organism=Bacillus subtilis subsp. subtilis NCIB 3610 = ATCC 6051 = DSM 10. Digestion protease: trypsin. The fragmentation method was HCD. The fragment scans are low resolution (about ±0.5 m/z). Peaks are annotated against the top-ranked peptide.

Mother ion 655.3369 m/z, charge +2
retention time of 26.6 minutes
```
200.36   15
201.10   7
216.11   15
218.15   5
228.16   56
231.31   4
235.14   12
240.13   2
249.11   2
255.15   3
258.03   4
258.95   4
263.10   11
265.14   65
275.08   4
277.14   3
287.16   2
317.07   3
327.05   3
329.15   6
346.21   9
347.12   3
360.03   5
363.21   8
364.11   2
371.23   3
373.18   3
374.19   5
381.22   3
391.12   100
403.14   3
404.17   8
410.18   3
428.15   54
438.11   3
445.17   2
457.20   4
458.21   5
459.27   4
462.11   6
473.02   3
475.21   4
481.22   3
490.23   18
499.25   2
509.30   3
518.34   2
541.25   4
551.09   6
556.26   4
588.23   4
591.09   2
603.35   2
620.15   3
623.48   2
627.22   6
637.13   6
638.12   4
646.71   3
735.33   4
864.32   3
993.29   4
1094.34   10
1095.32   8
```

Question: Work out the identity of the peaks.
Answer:
218.15	y2
475.21	y4
588.23	y5
735.33	y6
864.32	y7
1094.34	y9
216.11	b2
317.07	b3
200.36	y2-H2O
201.10	y2-NH3
329.15	y3-H2O
457.20	y4-H2O
458.21	y4-NH3
428.15	b4-H2O
1095.32	y9 isotope

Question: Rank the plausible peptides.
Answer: SKTEEFLQEAK (0.99)

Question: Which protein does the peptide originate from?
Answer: 6-phosphogluconate dehydrogenase, NADP(+)-dependent, decarboxylating (gndA, P80859), residues 37 to 47.